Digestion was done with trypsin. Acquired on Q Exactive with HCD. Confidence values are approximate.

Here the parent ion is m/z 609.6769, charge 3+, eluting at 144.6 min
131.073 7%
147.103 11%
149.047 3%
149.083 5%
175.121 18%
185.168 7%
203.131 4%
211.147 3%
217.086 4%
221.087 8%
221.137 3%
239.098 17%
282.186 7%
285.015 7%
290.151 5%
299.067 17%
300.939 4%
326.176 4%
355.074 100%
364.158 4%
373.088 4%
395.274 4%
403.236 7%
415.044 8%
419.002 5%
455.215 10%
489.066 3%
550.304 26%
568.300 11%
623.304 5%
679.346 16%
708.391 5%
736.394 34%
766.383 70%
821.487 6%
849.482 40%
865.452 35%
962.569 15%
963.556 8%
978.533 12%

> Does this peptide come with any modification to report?
No.

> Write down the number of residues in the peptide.
It contains 16 residues.

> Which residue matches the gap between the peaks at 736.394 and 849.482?
Gap 113.088: leucine or isoleucine (L/I), residue mass 113.084.

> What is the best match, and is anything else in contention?
1. LPLDEPAILVSEFLDR	near certain

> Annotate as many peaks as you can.
y(1) at 175.121, b(2) at 211.147, int SE at 217.086, int PAI at 282.186, y(2) at 290.151, int PLD at 326.176, int SEF at 364.158, y(3) at 403.236, y(4) at 550.304, b(5) at 568.300, y(5) at 679.346, b(7) at 736.394, y(6) at 766.383, a(8) at 821.487, b(8) at 849.482, y(7) at 865.452, b(9) at 962.569, y(8) at 978.533

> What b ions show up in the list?
b2, b5, b7, b8 and b9.